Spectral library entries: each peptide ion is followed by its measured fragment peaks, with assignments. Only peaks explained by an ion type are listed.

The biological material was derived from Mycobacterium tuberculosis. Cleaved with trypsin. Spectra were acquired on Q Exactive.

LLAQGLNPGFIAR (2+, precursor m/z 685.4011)
120.081	92	F immonium
175.119	100	y1
199.180	43	a2
227.177	30	b2
359.239	22	y3
660.390	52	y6
774.423	28	y7
944.523	42	y9
1143.634	25	y11
P(correct): 99%

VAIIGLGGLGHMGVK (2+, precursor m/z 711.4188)
143.118	37	a2
147.113	28	y1
171.113	100	b2
228.136	26	internal GLG
284.198	92	b3
341.219	34	internal IGLG
628.317	33	y6
798.428	29	y8
855.443	47	y9
1025.555	83	y11
1138.628	35	y12
P(correct): 99%